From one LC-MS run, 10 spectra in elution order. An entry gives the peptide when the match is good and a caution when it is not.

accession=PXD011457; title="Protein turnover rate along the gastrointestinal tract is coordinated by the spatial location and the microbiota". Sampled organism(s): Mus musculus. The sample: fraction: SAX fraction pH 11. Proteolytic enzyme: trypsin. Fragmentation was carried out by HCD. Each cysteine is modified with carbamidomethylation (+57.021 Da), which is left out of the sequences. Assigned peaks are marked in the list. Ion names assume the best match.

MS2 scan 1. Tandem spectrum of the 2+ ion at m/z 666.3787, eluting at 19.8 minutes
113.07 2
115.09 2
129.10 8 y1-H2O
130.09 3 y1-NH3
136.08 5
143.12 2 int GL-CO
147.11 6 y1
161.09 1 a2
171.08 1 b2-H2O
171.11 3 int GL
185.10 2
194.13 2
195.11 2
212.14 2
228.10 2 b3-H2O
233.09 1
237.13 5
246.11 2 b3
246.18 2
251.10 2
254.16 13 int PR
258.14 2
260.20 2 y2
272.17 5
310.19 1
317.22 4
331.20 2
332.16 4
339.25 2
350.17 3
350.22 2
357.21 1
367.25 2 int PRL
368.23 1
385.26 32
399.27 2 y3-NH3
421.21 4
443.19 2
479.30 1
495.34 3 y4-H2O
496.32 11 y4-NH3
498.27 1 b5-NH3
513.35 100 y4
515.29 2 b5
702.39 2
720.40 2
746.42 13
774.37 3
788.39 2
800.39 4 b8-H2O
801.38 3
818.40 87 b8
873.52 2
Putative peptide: STGLRTSDPRLK via the M+1 peak (0.90)
Cleavages seen: 5 of 11 | Residues whose order the peaks leave open: S1-G3, L4-R5, T6-D8, P9-R10

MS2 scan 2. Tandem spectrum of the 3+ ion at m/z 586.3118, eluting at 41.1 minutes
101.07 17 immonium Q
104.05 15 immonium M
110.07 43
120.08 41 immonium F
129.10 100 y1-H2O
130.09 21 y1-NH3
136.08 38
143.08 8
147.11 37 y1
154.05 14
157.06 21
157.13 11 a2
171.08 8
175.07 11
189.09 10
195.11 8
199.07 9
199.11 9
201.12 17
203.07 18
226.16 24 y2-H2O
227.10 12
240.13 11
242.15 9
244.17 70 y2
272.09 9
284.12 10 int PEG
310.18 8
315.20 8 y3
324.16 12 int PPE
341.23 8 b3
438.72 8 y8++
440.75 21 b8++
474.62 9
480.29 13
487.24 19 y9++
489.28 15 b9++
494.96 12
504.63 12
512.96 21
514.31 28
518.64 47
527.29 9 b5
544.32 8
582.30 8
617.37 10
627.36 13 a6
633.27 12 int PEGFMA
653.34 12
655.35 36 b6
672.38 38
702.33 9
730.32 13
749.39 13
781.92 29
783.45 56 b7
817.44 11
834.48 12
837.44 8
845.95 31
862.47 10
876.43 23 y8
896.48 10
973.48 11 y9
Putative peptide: LAREGQKPPEGFMAPK via the M+1 peak (0.99)
Cleavages seen: 9 of 15 | Residues whose order the peaks leave open: L1-R3, E4-G5, E10-M13

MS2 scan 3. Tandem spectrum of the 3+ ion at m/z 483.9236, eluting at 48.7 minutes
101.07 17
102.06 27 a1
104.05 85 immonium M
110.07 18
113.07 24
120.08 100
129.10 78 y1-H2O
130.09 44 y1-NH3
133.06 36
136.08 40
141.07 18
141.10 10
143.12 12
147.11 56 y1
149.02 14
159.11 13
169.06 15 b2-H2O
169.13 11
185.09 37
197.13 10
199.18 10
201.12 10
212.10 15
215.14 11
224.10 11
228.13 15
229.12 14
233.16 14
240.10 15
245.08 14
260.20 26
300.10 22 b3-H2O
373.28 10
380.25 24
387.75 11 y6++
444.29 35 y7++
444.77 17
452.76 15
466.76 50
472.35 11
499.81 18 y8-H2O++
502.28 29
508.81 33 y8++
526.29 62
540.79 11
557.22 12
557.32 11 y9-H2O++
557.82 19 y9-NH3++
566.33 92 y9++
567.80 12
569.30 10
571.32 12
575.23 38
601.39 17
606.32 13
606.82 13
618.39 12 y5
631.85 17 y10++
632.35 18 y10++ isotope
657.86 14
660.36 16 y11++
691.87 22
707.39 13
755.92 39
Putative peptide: EGMDELRTLRTK via the M+1 peak (0.99)
Cleavages seen: 8 of 11 | Residues whose order the peaks leave open: T8-T11

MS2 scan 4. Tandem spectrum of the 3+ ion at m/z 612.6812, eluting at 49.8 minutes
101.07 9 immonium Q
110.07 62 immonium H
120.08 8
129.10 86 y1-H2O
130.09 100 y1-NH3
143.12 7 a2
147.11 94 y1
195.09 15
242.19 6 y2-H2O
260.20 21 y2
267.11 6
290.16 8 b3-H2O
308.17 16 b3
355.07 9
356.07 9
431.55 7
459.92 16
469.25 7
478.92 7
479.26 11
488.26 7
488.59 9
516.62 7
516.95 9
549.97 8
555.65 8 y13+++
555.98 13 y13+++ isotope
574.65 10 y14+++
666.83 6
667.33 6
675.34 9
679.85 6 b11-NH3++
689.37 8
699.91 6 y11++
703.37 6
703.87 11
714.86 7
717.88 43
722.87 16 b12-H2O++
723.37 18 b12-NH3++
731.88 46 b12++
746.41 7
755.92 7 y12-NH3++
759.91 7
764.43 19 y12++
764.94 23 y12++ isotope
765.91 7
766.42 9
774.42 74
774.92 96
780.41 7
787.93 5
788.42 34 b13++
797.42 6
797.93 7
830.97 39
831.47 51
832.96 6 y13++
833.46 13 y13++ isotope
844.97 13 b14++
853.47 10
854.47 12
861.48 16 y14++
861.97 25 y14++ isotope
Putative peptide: LGHEEQQRRLQSIIK via the M+1 peak (0.99)
Cleavages seen: 7 of 14 | Residues whose order the peaks leave open: E5-S12

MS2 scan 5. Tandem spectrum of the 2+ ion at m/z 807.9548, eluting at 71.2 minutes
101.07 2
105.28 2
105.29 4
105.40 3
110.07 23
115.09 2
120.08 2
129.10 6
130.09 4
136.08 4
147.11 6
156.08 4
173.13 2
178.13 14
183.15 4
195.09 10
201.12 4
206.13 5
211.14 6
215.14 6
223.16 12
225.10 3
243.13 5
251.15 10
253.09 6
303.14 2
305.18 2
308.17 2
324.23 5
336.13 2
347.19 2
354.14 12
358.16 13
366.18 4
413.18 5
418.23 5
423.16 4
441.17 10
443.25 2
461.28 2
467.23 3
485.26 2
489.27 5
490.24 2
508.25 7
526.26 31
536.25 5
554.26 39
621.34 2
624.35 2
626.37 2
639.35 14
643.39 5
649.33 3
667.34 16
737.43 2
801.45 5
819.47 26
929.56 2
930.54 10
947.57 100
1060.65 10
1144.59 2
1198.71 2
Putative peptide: no confident match

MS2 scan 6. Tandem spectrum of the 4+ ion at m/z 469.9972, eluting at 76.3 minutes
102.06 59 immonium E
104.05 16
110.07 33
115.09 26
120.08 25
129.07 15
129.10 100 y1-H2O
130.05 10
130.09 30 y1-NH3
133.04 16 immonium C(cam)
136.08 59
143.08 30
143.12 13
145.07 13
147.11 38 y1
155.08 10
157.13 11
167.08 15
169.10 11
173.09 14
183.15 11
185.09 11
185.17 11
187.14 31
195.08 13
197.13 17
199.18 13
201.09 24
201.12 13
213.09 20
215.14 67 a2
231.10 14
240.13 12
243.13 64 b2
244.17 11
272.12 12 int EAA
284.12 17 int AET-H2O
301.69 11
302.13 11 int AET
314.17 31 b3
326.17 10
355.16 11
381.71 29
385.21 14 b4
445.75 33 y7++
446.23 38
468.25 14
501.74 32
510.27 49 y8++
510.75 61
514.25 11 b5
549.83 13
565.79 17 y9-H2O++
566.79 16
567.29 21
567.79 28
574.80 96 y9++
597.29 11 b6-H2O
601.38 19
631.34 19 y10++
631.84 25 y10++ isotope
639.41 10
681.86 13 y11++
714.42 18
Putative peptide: LEAAETLEECALRSRK via the M+1 peak (0.99)
Cleavages seen: 9 of 15 | Residues whose order the peaks leave open: L1-E2, C10-R15

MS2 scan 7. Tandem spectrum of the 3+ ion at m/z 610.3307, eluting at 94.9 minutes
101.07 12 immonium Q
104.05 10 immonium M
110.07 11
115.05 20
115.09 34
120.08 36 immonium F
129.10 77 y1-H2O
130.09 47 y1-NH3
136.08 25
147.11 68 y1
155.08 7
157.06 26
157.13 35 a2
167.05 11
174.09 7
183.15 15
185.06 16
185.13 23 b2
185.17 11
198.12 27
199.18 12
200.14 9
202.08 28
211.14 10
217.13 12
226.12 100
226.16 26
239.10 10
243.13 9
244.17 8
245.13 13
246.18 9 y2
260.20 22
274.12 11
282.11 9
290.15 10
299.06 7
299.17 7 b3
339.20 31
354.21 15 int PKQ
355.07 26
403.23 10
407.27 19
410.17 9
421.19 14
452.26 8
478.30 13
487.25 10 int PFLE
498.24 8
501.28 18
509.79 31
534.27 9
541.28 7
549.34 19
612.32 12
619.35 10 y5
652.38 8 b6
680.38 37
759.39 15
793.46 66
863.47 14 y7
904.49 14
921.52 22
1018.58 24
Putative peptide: LANPKQPTN[+0.9840]PFLEMVK via the M+1 peak (0.55); alternatively LANPKQPTNPFLEMVK via the M+2 peak (0.15)
Deamidation and a 13C precursor both add about 1 Da.

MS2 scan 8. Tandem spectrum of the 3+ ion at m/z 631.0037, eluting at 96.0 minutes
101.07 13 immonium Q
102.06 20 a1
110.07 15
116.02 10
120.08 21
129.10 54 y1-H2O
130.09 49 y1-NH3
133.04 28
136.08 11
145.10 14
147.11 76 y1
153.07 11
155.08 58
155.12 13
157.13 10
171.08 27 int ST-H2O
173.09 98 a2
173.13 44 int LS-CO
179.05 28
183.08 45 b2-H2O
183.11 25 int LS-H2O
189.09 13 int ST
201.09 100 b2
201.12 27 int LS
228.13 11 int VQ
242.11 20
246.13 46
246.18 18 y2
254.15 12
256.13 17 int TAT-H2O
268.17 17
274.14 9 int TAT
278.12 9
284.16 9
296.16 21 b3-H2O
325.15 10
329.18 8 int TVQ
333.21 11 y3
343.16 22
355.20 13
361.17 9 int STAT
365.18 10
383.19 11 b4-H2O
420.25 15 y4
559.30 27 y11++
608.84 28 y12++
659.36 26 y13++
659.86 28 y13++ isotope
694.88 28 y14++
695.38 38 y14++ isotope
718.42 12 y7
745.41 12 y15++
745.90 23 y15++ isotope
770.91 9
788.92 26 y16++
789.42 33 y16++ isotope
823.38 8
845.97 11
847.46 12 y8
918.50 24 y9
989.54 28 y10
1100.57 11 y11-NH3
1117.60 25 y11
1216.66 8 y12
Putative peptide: EALSTATVQAAERAASSVK via the M+1 peak (0.99)
Cleavages seen: 15 of 18 | Residues whose order the peaks leave open: E1-A2, R13-A15

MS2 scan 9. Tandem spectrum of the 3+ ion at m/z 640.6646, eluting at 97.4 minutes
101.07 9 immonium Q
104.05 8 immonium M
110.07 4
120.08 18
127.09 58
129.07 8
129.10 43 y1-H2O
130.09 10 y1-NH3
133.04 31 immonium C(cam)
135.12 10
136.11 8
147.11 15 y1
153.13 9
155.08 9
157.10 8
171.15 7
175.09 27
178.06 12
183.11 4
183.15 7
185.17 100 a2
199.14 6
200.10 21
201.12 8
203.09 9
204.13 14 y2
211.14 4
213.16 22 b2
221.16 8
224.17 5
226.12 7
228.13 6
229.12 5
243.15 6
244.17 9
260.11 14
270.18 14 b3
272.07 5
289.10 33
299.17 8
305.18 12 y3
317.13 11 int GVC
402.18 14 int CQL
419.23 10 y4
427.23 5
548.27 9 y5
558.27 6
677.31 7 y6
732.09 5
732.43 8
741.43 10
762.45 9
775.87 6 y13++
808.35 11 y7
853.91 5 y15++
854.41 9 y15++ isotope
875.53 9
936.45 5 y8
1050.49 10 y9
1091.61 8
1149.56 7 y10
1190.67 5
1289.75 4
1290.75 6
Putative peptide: VIGVCQLVNKMEENTGK via the M+1 peak (0.99)
Cleavages seen: 13 of 16 | Residues whose order the peaks leave open: V1-I2, C5-L7

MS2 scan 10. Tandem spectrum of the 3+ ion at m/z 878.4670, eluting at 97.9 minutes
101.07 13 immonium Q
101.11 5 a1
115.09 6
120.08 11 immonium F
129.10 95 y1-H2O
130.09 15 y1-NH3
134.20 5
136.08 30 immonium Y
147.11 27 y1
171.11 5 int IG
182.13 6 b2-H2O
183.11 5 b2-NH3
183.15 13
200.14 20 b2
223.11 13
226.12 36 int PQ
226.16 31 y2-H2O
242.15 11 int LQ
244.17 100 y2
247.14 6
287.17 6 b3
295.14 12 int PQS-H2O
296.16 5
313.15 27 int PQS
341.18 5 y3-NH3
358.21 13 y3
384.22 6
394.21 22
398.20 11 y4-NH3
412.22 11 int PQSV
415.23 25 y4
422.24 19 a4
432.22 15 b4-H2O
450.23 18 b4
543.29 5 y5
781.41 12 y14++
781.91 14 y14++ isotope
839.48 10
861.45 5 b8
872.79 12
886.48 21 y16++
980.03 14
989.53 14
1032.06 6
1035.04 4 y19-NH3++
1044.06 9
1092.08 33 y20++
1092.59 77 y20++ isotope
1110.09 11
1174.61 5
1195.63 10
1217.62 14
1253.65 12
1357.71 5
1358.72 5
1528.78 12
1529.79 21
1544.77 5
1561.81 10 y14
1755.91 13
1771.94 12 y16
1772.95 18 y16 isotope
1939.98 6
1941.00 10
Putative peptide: KASYPQSVPIPFRGDYIGLQGNPK via the M+1 peak (0.80); alternatively KASYPQ[+0.9840]SVPIPFRGDYIGLQGNPK (0.05)
Deamidation and a 13C precursor both add about 1 Da.